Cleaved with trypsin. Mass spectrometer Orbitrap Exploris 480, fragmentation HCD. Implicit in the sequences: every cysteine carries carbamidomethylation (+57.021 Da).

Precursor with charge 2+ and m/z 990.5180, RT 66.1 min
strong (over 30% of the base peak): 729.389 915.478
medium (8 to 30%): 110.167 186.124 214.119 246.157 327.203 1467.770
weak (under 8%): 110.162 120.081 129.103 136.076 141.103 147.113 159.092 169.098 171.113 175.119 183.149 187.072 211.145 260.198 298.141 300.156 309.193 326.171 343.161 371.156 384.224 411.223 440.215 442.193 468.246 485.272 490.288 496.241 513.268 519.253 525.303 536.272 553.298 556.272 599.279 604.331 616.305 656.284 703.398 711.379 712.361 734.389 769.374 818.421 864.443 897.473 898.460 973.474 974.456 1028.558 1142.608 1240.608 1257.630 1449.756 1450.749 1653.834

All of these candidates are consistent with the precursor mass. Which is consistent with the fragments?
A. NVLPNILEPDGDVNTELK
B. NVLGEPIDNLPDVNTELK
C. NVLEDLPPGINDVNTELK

It's B: NVLGEPIDNLPDVNTELK.

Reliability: secure, 99%
Fragment matches: y1-H2O = 129.103 | y1 = 147.113 | internal LG = 171.113 | internal PI-CO = 183.149 | a2 = 186.124 | internal GE = 187.072 | internal PI = 211.145 | b2 = 214.119 | y2 = 260.198 | internal LGE = 300.156 | b3-H2O = 309.193 | internal PID = 326.171 | b3 = 327.203 | internal IDN = 343.161 | b4 = 384.224 | internal PIDN = 440.215 | a5 = 485.272 | y4 = 490.288 | b5-NH3 = 496.241 | b5 = 513.268 | internal PIDNL = 553.298 | y5 = 604.331 | y6 = 703.398 | y13(2+) = 734.389 | y7 = 818.421 | y8-H2O = 897.473 | y8-NH3 = 898.460 | y8 = 915.478 | y9 = 1028.558 | y10 = 1142.608 | y11-NH3 = 1240.608 | y11 = 1257.630 | y13-H2O = 1449.756 | y13-NH3 = 1450.749 | y13 = 1467.770 | y15 = 1653.834